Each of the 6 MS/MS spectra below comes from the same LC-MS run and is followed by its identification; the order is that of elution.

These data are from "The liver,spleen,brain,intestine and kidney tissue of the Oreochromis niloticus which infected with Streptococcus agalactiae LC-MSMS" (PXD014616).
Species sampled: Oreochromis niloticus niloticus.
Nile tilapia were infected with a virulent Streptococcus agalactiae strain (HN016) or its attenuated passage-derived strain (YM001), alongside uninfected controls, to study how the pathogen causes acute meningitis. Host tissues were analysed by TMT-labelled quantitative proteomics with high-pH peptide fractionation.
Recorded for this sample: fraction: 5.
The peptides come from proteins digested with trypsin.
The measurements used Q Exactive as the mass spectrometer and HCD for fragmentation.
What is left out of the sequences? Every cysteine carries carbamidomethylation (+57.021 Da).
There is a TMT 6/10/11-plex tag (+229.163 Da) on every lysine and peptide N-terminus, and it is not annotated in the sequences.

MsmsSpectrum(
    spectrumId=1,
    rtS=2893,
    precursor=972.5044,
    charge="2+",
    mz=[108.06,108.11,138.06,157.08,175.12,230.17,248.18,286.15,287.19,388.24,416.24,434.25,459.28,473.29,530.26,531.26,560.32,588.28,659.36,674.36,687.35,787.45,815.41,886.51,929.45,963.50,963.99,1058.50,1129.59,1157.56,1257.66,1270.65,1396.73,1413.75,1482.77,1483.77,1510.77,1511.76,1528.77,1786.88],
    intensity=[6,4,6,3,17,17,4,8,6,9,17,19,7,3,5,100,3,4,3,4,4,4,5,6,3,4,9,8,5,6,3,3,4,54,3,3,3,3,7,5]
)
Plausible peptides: {"GEN(deam)GVQNEVLNSGIQR": "99%"}
Explained peaks: 531.26 = b3, 1413.75 = y13, 416.24 = b2, 230.17 = cleaved tag, 175.12 = y1, 963.99 = prec-NH3 2+, 388.24 = a2, 1058.50 = b8, 286.15 = y2-NH3, 287.19 = b1, 886.51 = y8, 1157.56 = b9, 1129.59 = y10, 815.41 = b6, 963.50 = prec-H2O 2+, 787.45 = y7, 588.28 = b4, 1396.73 = y13-NH3, 687.35 = b5, 674.36 = y6, 1511.76 = y14-NH3, 473.29 = y4, 929.45 = b7, 560.32 = y5, 1270.65 = b10, 1510.77 = y14-H2O, 659.36 = a5, 1257.66 = y11

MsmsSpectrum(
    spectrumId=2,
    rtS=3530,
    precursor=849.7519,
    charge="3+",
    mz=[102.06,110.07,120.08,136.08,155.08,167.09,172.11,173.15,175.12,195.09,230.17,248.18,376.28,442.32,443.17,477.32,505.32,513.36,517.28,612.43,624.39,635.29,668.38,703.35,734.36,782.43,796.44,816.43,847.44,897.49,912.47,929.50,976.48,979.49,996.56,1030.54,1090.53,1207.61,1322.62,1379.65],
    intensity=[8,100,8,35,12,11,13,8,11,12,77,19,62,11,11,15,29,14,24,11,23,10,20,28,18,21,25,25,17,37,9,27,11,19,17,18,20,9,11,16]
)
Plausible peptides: {"TADGELYIDDGHTFNYEK isolated at M+1": "90%"}
Explained peaks: 110.07 = H immonium, 230.17 = cleaved tag, 376.28 = y1, 136.08 = Y immonium, 505.32 = y2, 703.35 = b5, 929.50 = y5, 816.43 = b6, 517.28 = b3, 782.43 = y4, 668.38 = y3, 979.49 = b7, 1030.54 = y6, 1379.65 = b11, 195.09 = GH internal, 167.09 = GH-CO internal, 1322.62 = b10, 912.47 = y5-NH3, 1207.61 = b9, 102.06 = E immonium, 120.08 = F immonium

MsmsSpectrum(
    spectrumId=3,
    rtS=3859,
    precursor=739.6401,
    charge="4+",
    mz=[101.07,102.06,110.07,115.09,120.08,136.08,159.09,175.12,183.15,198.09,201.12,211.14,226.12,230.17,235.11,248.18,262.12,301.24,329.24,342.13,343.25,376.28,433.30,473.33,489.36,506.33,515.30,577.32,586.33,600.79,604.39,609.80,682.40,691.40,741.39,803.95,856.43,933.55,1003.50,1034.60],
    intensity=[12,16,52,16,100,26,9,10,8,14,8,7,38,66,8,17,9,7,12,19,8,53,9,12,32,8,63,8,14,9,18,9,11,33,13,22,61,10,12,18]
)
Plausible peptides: {"VGEPEDFNTEPQPLHTESIDLK isolated at M+2": "99%"}
Explained peaks: 120.08 = F immonium, 230.17 = cleaved tag, 515.30 = b3, 856.43 = b6, 376.28 = y1, 110.07 = H immonium, 226.12 = PQ internal, 691.40 = y10 2+, 489.36 = y2, 803.95 = y12 2+, 342.13 = PED internal, 1034.60 = y7, 604.39 = y3, 102.06 = E immonium, 586.33 = y8 2+, 741.39 = b5, 329.24 = b1, 101.07 = Q immonium, 1003.50 = b7, 682.40 = y10-H2O 2+, 933.55 = y6, 262.12 = FN internal, 201.12 = SI internal, 183.15 = PL-CO internal, 577.32 = y8-H2O 2+, 211.14 = PL internal, 301.24 = a1

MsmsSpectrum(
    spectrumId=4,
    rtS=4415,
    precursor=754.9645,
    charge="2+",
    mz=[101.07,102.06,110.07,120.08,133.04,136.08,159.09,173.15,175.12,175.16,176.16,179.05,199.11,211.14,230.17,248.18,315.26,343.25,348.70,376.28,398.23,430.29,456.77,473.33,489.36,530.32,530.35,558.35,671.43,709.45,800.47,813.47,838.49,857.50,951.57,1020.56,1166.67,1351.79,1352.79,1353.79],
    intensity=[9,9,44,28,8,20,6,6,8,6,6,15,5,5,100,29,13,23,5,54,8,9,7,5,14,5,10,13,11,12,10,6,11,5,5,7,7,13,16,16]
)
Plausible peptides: {"LSQIEGYLK": "90%"}
Explained peaks: 230.17 = cleaved tag, 376.28 = y1, 343.25 = b1, 136.08 = Y immonium, 489.36 = y2, 315.26 = a1, 558.35 = b3, 709.45 = y4, 838.49 = y5, 671.43 = b4, 530.35 = a3, 800.47 = b5, 430.29 = b2, 101.07 = Q immonium, 102.06 = E immonium, 1020.56 = b7, 1166.67 = y8, 857.50 = b6, 951.57 = y6

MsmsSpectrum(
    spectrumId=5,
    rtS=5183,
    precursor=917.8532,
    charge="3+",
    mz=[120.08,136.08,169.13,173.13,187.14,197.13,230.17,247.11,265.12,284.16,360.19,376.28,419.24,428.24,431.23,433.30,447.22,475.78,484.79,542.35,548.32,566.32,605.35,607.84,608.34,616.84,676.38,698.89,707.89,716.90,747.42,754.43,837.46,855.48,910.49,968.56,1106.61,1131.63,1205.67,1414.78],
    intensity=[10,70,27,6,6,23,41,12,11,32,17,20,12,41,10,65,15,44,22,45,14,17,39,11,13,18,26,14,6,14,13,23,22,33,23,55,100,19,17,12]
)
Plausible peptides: {"ALQPDTLYTVTLVPVYAAGDGK isolated at M+1": "99%"}
Explained peaks: 1106.61 = y9, 136.08 = Y immonium, 433.30 = y2, 968.56 = b7, 542.35 = b3, 230.17 = cleaved tag, 605.35 = y4, 855.48 = b6, 169.13 = VP-CO internal, 676.38 = y5, 910.49 = y7, 197.13 = VP internal, 754.43 = b5, 837.46 = b6-H2O, 376.28 = y1, 1131.63 = b8, 1205.67 = y10, 360.19 = PVY internal, 548.32 = y3, 747.42 = y6, 1414.78 = b11-H2O, 247.11 = YT-H2O internal, 265.12 = YT internal, 431.23 = PVYA internal

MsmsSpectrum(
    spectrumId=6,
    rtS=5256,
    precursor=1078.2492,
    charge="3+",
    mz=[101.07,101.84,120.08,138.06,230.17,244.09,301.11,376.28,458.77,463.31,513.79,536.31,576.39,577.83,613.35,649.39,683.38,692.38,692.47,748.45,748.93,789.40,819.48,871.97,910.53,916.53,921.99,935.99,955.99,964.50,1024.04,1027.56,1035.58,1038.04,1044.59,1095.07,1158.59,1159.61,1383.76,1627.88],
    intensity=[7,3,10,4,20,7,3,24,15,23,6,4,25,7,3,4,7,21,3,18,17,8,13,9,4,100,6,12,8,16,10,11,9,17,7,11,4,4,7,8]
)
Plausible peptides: {"NRPEALMLATGLMNEGFLQPAGDLSK isolated at M+1": "99%"}
Explained peaks: 916.53 = y7, 576.39 = y3, 376.28 = y1, 463.31 = y2, 692.38 = b11 2+, 230.17 = cleaved tag, 748.45 = y5, 1038.04 = b17 2+, 748.93 = b12 2+, 964.50 = b16 2+, 458.77 = y7 2+, 819.48 = y6, 935.99 = b15 2+, 1027.56 = y8-NH3, 120.08 = F immonium, 955.99 = b16-NH3 2+, 1627.88 = b13, 683.38 = b11-H2O 2+, 1044.59 = y8, 1383.76 = b11, 244.09 = NE internal, 577.83 = b8 2+, 101.07 = Q immonium, 513.79 = y8-H2O 2+, 910.53 = b6, 301.11 = NEG internal, 613.35 = b9 2+